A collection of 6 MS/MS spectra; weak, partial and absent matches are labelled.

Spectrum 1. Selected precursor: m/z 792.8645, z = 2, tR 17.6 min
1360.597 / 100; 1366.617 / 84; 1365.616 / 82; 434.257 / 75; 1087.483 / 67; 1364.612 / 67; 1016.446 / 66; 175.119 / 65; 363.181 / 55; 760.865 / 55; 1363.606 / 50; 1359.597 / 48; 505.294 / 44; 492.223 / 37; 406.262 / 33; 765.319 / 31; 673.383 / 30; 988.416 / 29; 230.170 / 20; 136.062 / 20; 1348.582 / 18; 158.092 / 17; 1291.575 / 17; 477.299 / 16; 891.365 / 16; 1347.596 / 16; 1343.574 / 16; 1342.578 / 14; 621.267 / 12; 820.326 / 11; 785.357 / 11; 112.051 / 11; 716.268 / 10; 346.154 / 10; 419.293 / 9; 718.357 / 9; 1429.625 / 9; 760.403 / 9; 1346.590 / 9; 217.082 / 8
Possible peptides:
1) [TMTpro]-EAPAM[Oxidation]GSEEGMR [0.99]
Fragment annotation:
1360.597 / 100 [none]; 1366.617 / 84 [none]; 1365.616 / 82 [none]; 434.257 / 75 [b1+]; 1087.483 / 67 [y11-CH4SO+]; 1364.612 / 67 [none]; 1016.446 / 66 [y10-CH4SO+]; 175.119 / 65 [y1+]; 363.181 / 55 [y3+]; 760.865 / 55 [p-CH4SO++]; 1363.606 / 50 [none]; 1359.597 / 48 [none]; 505.294 / 44 [b2+]; 492.223 / 37 [y4+]; 406.262 / 33 [a1+]; 765.319 / 31 [y7+]; 673.383 / 30 [b4+]; 988.416 / 29 [none]; 230.170 / 20 [none]; 136.062 / 20 [none]; 1348.582 / 18 [none]; 158.092 / 17 [y1-NH3+]; 1291.575 / 17 [none]; 477.299 / 16 [a2+]; 891.365 / 16 [none]; 1347.596 / 16 [none]; 1343.574 / 16 [none]; 1342.578 / 14 [none]; 621.267 / 12 [y5+]; 820.326 / 11 [none]; 785.357 / 11 [none]; 112.051 / 11 [none]; 716.268 / 10 [none]; 346.154 / 10 [y3-NH3+]; 419.293 / 9 [none]; 718.357 / 9 [none]; 1429.625 / 9 [none]; 760.403 / 9 [none]; 1346.590 / 9 [none]; 217.082 / 8 [none]

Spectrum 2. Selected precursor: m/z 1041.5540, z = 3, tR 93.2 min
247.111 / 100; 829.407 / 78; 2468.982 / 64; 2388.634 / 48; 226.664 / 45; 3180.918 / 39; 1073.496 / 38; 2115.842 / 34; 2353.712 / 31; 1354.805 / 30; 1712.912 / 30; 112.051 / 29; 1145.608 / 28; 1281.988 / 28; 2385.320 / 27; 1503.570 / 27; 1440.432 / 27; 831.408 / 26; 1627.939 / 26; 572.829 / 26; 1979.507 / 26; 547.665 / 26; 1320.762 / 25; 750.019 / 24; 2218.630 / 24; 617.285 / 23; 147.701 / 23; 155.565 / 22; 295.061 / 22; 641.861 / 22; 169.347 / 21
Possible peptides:
1) [TMTpro]-FFDDPM[Oxidation]LLELAK[TMTpro]QDVVLNYPM [0.60]
Fragment annotation:
247.111 / 100 [y2+]; 829.407 / 78 [b4+]; 2468.982 / 64 [none]; 2388.634 / 48 [none]; 226.664 / 45 [none]; 3180.918 / 39 [none]; 1073.496 / 38 [b6+]; 2115.842 / 34 [none]; 2353.712 / 31 [none]; 1354.805 / 30 [none]; 1712.912 / 30 [none]; 112.051 / 29 [none]; 1145.608 / 28 [none]; 1281.988 / 28 [none]; 2385.320 / 27 [none]; 1503.570 / 27 [none]; 1440.432 / 27 [none]; 831.408 / 26 [none]; 1627.939 / 26 [none]; 572.829 / 26 [none]; 1979.507 / 26 [none]; 547.665 / 26 [none]; 1320.762 / 25 [none]; 750.019 / 24 [none]; 2218.630 / 24 [none]; 617.285 / 23 [none]; 147.701 / 23 [none]; 155.565 / 22 [none]; 295.061 / 22 [none]; 641.861 / 22 [none]; 169.347 / 21 [none]

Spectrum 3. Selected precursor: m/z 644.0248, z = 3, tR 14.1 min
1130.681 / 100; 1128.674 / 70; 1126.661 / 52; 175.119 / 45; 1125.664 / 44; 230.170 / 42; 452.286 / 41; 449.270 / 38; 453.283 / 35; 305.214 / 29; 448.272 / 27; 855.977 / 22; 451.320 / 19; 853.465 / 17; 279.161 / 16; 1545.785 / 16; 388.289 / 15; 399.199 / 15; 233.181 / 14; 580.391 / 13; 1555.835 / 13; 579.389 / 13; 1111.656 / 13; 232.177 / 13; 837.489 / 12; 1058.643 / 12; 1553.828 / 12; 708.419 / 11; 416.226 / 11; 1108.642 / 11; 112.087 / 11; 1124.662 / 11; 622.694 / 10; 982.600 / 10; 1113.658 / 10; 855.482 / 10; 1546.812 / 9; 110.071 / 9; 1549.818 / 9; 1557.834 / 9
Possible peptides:
1) [TMTpro]-TK[TMTpro]M[Oxidation]VSQSQPGSR [0.60]
Fragment annotation:
1130.681 / 100 [none]; 1128.674 / 70 [none]; 1126.661 / 52 [none]; 175.119 / 45 [y1+]; 1125.664 / 44 [none]; 230.170 / 42 [none]; 452.286 / 41 [none]; 449.270 / 38 [none]; 453.283 / 35 [none]; 305.214 / 29 [whole tag]; 448.272 / 27 [none]; 855.977 / 22 [none]; 451.320 / 19 [none]; 853.465 / 17 [none]; 279.161 / 16 [none]; 1545.785 / 16 [none]; 388.289 / 15 [none]; 399.199 / 15 [y4-NH3+]; 233.181 / 14 [none]; 580.391 / 13 [none]; 1555.835 / 13 [none]; 579.389 / 13 [none]; 1111.656 / 13 [none]; 232.177 / 13 [none]; 837.489 / 12 [none]; 1058.643 / 12 [none]; 1553.828 / 12 [none]; 708.419 / 11 [none]; 416.226 / 11 [y4+]; 1108.642 / 11 [none]; 112.087 / 11 [immonium R-NH3]; 1124.662 / 11 [none]; 622.694 / 10 [p-CH4SO+++]; 982.600 / 10 [none]; 1113.658 / 10 [none]; 855.482 / 10 [none]; 1546.812 / 9 [none]; 110.071 / 9 [none]; 1549.818 / 9 [none]; 1557.834 / 9 [none]

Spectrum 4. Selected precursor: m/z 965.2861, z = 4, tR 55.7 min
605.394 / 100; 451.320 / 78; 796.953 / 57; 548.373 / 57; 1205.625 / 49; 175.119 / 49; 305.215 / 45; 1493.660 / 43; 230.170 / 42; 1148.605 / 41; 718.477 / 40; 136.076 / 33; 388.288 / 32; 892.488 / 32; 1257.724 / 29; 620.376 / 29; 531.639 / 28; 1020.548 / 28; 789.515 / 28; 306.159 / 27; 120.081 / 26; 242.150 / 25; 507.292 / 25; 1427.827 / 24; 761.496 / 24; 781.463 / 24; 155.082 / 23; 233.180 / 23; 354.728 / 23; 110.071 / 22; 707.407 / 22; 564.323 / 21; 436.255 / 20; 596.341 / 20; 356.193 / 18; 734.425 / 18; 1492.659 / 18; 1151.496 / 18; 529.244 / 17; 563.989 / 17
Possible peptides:
1) [Acetyl]-MLQNVTPHNK[TMTpro]LPGEGNAGLLGLGPEAAAPGK[TMTpro]R [0.60]
Fragment annotation:
605.394 / 100 [none]; 451.320 / 78 [none]; 796.953 / 57 [none]; 548.373 / 57 [none]; 1205.625 / 49 [none]; 175.119 / 49 [y1+]; 305.215 / 45 [whole tag]; 1493.660 / 43 [none]; 230.170 / 42 [none]; 1148.605 / 41 [none]; 718.477 / 40 [none]; 136.076 / 33 [none]; 388.288 / 32 [none]; 892.488 / 32 [none]; 1257.724 / 29 [y10+]; 620.376 / 29 [none]; 531.639 / 28 [none]; 1020.548 / 28 [none]; 789.515 / 28 [none]; 306.159 / 27 [none]; 120.081 / 26 [none]; 242.150 / 25 [none]; 507.292 / 25 [none]; 1427.827 / 24 [y12+]; 761.496 / 24 [y4+]; 781.463 / 24 [none]; 155.082 / 23 [none]; 233.180 / 23 [none]; 354.728 / 23 [none]; 110.071 / 22 [immonium H]; 707.407 / 22 [none]; 564.323 / 21 [none]; 436.255 / 20 [none]; 596.341 / 20 [none]; 356.193 / 18 [none]; 734.425 / 18 [none]; 1492.659 / 18 [none]; 1151.496 / 18 [none]; 529.244 / 17 [b4+]; 563.989 / 17 [none]

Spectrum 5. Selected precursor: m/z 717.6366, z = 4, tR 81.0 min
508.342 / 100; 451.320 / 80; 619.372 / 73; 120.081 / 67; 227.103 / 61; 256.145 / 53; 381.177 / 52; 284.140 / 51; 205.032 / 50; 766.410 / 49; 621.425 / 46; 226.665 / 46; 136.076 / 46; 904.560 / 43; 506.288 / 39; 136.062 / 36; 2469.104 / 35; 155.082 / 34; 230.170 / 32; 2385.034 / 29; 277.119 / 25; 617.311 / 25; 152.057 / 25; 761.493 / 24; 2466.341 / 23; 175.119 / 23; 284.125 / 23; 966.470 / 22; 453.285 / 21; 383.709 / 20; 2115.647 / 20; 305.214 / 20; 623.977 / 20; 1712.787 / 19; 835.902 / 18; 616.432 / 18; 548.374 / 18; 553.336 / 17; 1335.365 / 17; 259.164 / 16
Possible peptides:
1) [TMTpro]-SNLM[Oxidation]MSLFEPGPEPLPWLGK[TMTpro] [0.90]
Fragment annotation:
508.342 / 100 [y2+]; 451.320 / 80 [y1+]; 619.372 / 73 [b3+]; 120.081 / 67 [immonium F]; 227.103 / 61 [none]; 256.145 / 53 [none]; 381.177 / 52 [internal-EPGP]; 284.140 / 51 [none]; 205.032 / 50 [none]; 766.410 / 49 [b4+]; 621.425 / 46 [y3+]; 226.665 / 46 [none]; 136.076 / 46 [none]; 904.560 / 43 [y5+]; 506.288 / 39 [b2+]; 136.062 / 36 [none]; 2469.104 / 35 [none]; 155.082 / 34 [none]; 230.170 / 32 [none]; 2385.034 / 29 [none]; 277.119 / 25 [none]; 617.311 / 25 [none]; 152.057 / 25 [none]; 761.493 / 24 [none]; 2466.341 / 23 [none]; 175.119 / 23 [none]; 284.125 / 23 [internal-EPG]; 966.470 / 22 [b6-H2O+]; 453.285 / 21 [none]; 383.709 / 20 [none]; 2115.647 / 20 [none]; 305.214 / 20 [whole tag]; 623.977 / 20 [none]; 1712.787 / 19 [none]; 835.902 / 18 [none]; 616.432 / 18 [none]; 548.374 / 18 [none]; 553.336 / 17 [none]; 1335.365 / 17 [none]; 259.164 / 16 [none]

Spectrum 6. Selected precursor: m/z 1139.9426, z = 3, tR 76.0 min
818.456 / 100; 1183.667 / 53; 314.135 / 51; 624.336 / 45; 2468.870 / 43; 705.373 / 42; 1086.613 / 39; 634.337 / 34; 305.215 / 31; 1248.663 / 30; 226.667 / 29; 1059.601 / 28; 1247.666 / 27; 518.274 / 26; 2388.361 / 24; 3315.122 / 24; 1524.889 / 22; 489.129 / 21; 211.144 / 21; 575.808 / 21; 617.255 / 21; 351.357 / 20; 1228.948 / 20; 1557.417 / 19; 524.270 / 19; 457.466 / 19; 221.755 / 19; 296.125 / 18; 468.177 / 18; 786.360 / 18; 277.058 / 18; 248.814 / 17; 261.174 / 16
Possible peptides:
1) [TMTpro]-EAEALLQSMGLTPESPIVPPPM[Oxidation]SPSSK[TMTpro] [0.60]
Fragment annotation:
818.456 / 100 [b5+]; 1183.667 / 53 [y9-CH4SO+]; 314.135 / 51 [internal-PES]; 624.336 / 45 [y9++]; 2468.870 / 43 [none]; 705.373 / 42 [b4+]; 1086.613 / 39 [y8-CH4SO+]; 634.337 / 34 [b3+]; 305.215 / 31 [whole tag]; 1248.663 / 30 [y9+ iso1]; 226.667 / 29 [none]; 1059.601 / 28 [b7+]; 1247.666 / 27 [y9+]; 518.274 / 26 [y7-H2O++]; 2388.361 / 24 [none]; 3315.122 / 24 [none]; 1524.889 / 22 [none]; 489.129 / 21 [none]; 211.144 / 21 [none]; 575.808 / 21 [y8++]; 617.255 / 21 [none]; 351.357 / 20 [none]; 1228.948 / 20 [none]; 1557.417 / 19 [none]; 524.270 / 19 [internal-PESPI]; 457.466 / 19 [none]; 221.755 / 19 [none]; 296.125 / 18 [internal-PES-H2O]; 468.177 / 18 [none]; 786.360 / 18 [none]; 277.058 / 18 [none]; 248.814 / 17 [none]; 261.174 / 16 [none]

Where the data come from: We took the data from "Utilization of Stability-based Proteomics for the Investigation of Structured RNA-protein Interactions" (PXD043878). Sample origin: Homo sapiens. Experimental condition: strain: LNCaP; material: nuclear lysate. Proteolytic enzyme: trypsin. The instrument in this experiment was Orbitrap Exploris 480; ions were fragmented by HCD.